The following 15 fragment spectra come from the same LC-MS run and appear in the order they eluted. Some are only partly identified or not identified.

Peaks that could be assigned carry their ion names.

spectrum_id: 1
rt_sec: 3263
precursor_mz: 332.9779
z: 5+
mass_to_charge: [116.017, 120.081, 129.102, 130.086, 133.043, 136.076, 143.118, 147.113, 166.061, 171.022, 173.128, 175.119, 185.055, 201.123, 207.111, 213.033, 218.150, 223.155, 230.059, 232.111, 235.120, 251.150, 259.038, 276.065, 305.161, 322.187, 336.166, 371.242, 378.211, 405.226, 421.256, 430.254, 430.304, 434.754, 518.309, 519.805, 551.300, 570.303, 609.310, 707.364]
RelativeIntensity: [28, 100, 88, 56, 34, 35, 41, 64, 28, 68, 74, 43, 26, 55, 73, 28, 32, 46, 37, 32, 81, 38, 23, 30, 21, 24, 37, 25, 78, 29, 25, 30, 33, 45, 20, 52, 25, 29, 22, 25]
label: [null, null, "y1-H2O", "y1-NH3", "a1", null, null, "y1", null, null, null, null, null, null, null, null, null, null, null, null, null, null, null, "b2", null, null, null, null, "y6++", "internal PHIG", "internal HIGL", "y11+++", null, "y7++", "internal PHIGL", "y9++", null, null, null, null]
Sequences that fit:
  C(cam)DPHIGLLHR(me2)GTEK: 35%

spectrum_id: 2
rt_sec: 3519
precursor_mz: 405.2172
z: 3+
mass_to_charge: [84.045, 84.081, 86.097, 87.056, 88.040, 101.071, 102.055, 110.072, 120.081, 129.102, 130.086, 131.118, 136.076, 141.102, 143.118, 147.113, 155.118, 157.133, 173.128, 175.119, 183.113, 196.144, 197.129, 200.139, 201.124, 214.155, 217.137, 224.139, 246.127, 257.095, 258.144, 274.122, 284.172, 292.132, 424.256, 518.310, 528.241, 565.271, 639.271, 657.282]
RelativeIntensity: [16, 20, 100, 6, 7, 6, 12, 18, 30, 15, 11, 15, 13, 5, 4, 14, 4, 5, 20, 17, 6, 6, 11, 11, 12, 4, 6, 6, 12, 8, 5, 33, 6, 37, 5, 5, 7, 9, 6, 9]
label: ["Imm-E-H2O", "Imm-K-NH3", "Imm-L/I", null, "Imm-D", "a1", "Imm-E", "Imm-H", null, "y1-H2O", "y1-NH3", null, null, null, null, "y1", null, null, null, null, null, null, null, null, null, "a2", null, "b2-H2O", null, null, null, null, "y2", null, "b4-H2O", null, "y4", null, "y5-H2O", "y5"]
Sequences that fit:
  QLISLEDEHK as its M+2 isotope: 90%
Modified residues: none
Matched intensity: 48%
Cleavages seen: 4 of 9

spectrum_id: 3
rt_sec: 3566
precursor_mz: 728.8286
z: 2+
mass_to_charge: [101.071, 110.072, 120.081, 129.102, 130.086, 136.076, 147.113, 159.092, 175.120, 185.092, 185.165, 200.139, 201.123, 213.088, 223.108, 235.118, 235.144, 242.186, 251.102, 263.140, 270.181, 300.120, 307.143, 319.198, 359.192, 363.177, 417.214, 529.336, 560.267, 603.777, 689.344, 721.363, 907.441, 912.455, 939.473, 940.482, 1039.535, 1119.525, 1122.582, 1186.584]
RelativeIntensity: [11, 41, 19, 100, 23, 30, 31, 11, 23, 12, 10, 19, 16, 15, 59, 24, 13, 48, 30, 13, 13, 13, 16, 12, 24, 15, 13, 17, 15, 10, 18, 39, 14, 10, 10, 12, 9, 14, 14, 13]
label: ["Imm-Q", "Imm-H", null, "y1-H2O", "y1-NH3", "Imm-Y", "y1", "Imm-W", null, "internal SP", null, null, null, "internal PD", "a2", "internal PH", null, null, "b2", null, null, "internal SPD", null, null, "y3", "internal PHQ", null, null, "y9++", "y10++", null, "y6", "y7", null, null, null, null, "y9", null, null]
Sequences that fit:
  SYSPDWPHQPN(deam)K: 98%
Modified residues: deamidation on N11
Precursor mass error: +0.5 ppm
Matched intensity: 63%
Cleavages seen: 6 of 11

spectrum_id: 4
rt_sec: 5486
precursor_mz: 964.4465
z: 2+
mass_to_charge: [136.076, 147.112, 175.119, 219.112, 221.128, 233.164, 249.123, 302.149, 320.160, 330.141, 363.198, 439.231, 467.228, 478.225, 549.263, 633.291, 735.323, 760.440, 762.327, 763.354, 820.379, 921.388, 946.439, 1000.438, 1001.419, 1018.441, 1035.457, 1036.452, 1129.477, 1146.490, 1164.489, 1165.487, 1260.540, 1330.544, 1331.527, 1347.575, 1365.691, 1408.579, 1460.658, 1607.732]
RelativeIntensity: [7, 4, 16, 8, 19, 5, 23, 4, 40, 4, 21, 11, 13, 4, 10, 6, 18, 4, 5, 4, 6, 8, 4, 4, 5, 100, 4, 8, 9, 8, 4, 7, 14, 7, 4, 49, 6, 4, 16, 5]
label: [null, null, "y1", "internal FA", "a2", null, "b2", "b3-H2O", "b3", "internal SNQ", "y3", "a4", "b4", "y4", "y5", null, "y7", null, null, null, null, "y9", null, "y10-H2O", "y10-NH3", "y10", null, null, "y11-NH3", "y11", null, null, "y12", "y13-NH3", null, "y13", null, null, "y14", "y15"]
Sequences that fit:
  TFAFISNQPGEGEAN(deam)STR as its M+1 isotope: 50%

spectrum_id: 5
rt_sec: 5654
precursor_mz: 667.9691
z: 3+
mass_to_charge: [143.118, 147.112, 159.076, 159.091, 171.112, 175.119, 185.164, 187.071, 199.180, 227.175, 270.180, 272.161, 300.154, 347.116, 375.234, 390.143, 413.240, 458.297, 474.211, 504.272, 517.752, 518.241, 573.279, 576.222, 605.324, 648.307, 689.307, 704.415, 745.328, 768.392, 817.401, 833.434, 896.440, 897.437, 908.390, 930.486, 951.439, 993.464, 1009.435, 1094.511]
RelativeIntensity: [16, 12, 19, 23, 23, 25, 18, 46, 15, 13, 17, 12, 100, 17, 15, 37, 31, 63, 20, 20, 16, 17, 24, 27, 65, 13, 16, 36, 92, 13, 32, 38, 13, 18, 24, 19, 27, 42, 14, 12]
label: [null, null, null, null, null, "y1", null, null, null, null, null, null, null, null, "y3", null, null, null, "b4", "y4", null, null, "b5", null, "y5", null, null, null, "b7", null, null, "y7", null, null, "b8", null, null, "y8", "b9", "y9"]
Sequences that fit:
  RDAMVGN(deam)YTC(cam)EVTELSR: 98%
Modified residues: deamidation on N7 and carbamidomethylation on C10
Precursor mass error: -3.8 ppm
Matched intensity: 36%
Cleavages seen: 10 of 16

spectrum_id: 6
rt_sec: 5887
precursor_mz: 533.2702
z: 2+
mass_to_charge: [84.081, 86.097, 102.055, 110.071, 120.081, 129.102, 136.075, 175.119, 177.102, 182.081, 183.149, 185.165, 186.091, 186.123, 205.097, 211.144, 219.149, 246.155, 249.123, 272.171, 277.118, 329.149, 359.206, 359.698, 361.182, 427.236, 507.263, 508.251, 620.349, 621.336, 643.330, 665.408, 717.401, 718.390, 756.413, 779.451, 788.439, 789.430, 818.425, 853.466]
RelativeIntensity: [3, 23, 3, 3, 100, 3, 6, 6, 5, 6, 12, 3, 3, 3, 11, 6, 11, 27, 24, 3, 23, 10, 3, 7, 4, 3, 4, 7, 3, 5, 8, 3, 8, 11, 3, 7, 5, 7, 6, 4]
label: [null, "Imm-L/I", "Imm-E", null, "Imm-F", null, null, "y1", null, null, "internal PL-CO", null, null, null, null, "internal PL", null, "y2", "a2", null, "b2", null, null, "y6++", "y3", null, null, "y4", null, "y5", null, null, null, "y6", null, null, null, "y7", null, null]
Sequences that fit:
  FEAPLFN(deam)AR: 99%
Modified residues: deamidation on N7
Precursor mass error: -3.0 ppm
Matched intensity: 68%
Cleavages seen: 7 of 8

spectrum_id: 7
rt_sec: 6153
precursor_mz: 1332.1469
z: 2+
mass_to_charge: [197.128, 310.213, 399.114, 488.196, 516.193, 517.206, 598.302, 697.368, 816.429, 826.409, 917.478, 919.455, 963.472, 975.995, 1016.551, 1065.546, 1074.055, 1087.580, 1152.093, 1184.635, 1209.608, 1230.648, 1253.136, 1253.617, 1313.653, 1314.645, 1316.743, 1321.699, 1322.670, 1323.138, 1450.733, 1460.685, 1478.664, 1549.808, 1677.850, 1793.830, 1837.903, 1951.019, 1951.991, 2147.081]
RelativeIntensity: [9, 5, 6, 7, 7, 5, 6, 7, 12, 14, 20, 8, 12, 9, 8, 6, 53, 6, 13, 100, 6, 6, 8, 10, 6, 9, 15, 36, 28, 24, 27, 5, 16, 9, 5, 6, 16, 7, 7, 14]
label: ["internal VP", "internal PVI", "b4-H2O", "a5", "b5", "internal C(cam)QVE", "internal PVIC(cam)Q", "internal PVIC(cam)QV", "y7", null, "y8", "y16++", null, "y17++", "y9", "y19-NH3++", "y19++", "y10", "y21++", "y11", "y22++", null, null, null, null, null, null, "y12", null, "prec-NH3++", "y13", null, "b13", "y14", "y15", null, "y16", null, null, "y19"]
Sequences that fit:
  EDDGVPVIC(cam)QVEHPAVTGNLQTQR as its M+1 isotope: 99%
Modified residues: carbamidomethylation on C9
Matched intensity: 77%
Cleavages seen: 14 of 23

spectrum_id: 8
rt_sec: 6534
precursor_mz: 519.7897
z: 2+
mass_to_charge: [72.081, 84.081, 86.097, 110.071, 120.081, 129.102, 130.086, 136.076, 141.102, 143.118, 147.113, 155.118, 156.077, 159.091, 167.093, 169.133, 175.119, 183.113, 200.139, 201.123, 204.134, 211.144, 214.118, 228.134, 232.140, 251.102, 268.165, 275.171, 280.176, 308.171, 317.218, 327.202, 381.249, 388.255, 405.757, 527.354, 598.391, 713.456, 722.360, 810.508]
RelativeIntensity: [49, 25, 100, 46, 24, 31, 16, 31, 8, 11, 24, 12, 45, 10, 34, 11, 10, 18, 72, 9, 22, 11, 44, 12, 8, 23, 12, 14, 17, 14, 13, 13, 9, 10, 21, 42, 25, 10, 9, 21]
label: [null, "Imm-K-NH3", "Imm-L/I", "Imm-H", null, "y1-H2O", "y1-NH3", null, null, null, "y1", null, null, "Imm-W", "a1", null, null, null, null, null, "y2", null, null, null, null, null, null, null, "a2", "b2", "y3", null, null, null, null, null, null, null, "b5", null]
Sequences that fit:
  H(cam)LLWDLGK: 30%
  (cam)-HLLWDLGK: 20%

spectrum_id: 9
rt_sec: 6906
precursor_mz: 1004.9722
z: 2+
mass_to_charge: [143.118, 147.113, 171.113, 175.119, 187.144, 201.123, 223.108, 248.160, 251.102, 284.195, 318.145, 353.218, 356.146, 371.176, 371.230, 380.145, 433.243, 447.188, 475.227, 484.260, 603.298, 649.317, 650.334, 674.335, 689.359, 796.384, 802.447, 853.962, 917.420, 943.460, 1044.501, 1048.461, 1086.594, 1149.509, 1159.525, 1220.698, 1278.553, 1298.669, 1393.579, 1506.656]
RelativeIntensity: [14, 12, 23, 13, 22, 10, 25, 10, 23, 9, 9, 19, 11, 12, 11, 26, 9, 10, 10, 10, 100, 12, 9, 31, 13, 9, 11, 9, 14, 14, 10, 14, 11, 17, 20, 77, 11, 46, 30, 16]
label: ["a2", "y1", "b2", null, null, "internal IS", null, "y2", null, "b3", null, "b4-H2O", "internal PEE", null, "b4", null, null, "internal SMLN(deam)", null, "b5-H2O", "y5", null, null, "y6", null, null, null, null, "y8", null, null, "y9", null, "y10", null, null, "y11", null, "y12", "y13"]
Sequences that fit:
  AVISMLN(deam)ETMNEAPEETK as its M+1 isotope: 90%
Modified residues: deamidation on N7
Matched intensity: 49%
Cleavages seen: 13 of 17

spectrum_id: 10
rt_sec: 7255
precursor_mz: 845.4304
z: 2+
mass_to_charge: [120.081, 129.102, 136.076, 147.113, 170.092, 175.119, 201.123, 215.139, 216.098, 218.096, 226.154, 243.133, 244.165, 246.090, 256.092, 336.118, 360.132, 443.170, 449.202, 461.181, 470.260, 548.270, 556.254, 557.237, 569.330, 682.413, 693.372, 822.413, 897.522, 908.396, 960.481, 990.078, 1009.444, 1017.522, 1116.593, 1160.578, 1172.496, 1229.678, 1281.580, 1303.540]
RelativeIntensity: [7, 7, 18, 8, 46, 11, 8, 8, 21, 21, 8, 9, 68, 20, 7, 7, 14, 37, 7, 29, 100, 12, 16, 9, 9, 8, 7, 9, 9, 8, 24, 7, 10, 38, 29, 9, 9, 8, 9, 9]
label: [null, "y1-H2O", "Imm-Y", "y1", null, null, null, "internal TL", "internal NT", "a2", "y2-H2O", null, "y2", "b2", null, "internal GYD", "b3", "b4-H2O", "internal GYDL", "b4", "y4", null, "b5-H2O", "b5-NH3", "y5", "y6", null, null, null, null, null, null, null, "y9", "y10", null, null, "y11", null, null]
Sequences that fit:
  (cam)-GMNTLVGYDLVPEPK: 70%

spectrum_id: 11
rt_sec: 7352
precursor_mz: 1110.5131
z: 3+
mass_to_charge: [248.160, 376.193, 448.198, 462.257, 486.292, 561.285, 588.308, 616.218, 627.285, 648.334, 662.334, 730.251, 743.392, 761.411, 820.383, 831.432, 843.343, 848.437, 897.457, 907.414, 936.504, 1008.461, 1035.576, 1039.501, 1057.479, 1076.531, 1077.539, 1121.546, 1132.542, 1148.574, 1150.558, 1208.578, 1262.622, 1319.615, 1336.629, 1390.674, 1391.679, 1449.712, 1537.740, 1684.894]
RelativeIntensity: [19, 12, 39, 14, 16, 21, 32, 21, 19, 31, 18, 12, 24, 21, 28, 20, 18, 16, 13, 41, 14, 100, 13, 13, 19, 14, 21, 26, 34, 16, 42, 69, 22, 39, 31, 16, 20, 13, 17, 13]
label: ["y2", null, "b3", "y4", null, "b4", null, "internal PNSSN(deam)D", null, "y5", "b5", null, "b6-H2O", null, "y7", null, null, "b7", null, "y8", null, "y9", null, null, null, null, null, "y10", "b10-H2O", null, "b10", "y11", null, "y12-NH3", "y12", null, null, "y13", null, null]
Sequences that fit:
  FYHITVSSSQPNSSN(deam)DNIQSITSGDWDVTK as its M+1 isotope: 30%
  FYHITVSSSQPN(deam)SSNDNIQSITSGDWDVTK as its M+1 isotope: 30%
  FYHITVSSSQPNSSNDN(deam)IQSITSGDWDVTK as its M+1 isotope: 20%
  FYHITVSSSQPNSSNDNIQSITSGDWDVTK as its M+2 isotope: 5%

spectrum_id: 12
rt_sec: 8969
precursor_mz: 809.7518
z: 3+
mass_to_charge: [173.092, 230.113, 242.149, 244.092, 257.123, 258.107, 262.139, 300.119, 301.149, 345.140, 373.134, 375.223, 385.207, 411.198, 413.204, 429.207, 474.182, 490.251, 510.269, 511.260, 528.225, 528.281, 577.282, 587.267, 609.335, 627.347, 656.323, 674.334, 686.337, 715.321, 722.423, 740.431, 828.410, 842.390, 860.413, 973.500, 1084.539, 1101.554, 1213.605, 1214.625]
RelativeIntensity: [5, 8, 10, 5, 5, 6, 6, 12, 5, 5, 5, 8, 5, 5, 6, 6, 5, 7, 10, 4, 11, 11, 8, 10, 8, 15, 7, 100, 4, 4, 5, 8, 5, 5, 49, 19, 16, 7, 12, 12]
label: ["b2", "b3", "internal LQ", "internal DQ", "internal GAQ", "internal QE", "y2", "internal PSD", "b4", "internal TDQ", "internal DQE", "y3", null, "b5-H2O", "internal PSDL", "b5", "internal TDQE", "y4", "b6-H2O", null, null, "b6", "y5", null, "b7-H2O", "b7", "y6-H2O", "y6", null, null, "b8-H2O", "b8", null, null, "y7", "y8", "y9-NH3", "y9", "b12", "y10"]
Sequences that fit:
  TAGAQVVLTDQELQLWPSDLDK: 99%
Modified residues: none
Precursor mass error: +0.3 ppm
Matched intensity: 89%
Cleavages seen: 16 of 21

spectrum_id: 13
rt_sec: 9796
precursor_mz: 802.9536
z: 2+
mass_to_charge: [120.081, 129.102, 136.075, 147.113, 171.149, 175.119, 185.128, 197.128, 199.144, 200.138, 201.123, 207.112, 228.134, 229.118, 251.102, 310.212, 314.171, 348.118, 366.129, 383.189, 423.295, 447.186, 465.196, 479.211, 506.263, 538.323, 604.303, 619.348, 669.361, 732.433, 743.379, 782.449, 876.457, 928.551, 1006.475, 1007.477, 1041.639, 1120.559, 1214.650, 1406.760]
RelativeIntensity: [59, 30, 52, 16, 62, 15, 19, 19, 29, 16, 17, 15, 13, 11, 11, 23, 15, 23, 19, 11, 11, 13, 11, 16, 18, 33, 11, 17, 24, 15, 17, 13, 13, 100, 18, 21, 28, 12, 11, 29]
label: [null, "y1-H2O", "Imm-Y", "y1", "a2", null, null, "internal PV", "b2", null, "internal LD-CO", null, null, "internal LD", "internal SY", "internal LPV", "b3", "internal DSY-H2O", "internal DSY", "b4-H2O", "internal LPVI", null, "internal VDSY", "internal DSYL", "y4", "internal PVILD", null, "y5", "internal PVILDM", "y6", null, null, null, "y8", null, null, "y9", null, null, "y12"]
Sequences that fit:
  VVDSYLPVILDMIK: 99%
Modified residues: none
Precursor mass error: +1.9 ppm
Matched intensity: 71%
Cleavages seen: 8 of 13
Specificity: one end was not made by the enzyme

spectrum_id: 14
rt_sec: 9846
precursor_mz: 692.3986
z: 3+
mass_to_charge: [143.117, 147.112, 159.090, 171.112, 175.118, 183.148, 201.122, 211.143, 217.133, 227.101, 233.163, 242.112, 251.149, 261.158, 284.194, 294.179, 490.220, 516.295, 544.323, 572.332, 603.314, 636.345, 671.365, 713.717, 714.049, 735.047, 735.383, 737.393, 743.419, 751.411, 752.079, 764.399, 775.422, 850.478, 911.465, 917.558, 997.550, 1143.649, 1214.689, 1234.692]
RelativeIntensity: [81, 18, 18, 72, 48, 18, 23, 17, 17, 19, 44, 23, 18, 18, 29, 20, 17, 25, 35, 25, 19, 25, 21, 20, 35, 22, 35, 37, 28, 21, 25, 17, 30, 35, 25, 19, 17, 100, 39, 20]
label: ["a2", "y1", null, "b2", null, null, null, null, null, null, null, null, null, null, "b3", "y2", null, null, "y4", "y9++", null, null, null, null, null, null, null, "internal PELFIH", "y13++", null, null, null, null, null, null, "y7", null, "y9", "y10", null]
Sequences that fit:
  AVLFGTSALAPELFIHIFK as its M+1 isotope: 99%
Modified residues: none
Matched intensity: 43%
Cleavages seen: 9 of 18

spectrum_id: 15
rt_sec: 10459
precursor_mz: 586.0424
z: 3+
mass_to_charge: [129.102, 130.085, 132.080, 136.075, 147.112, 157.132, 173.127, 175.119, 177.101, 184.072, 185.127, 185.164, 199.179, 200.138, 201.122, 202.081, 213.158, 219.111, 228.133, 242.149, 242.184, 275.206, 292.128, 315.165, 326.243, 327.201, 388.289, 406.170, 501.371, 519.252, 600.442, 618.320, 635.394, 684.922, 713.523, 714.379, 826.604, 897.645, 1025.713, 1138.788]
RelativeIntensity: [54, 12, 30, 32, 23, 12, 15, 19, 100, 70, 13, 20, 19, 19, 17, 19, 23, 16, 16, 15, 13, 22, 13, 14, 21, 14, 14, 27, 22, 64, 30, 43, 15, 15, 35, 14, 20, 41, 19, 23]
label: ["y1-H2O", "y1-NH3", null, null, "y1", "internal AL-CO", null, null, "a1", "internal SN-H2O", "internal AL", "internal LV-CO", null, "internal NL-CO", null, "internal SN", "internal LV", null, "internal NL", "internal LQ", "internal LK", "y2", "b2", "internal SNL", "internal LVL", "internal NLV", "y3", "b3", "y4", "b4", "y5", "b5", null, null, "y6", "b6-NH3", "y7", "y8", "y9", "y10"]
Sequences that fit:
  (cam)-FSNLVLQALLVLLKK: 75%

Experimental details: Sampled organism(s): Mus musculus. The sample: genotype: wild type. Enzyme used for proteolysis: trypsin. Which instrument and fragmentation? Q Exactive Plus and HCD.